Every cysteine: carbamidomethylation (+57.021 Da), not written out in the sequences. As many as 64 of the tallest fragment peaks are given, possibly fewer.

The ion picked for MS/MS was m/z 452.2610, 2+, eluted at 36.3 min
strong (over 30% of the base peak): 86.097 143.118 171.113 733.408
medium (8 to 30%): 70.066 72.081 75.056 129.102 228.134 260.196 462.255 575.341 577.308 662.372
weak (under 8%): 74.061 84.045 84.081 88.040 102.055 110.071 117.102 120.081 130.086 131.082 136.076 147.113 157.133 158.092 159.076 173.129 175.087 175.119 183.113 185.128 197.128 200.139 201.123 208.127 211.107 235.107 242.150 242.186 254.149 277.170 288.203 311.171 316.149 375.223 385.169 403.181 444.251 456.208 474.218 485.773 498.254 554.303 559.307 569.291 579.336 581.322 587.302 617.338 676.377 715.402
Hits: {"GIASISDLK": "very strong, 99%"}
Modified residues: none | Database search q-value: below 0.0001 | From protein: Glycine/betaine ABC transporter periplasmic protein (RAM_02250, A0A9R0NQU1) | Position in protein: 155-163 | Organism: Amycolatopsis mediterranei | Measured neutral mass: 902.507 Da
Peak identities: 84.081 immonium K-NH3 | 86.097 immonium L/I | 88.040 immonium D | 129.102 y1-H2O | 130.086 y1-NH3 | 131.082 internal-AS-CO | 143.118 a2 | 147.113 y1 | 157.133 internal-IA-CO | 159.076 internal-AS | 171.113 b2 | 173.129 internal-SI-CO | 183.113 internal-SI-H2O | 185.128 internal-IA | 201.123 internal-SI | 242.150 b3 | 242.186 y2-H2O | 260.196 y2 | 311.171 b4-H2O | 316.149 internal-ISD | 375.223 y3 | 403.181 internal-SISD | 462.255 y4 | 575.341 y5 | 662.372 y6 | 715.402 y7-H2O | 733.408 y7

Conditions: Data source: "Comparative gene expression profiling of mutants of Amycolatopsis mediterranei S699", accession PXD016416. Sampled organism(s): Amycolatopsis mediterranei S699. Sample details: material: cells. Protease for the digest: trypsin. Data acquired on Q Exactive.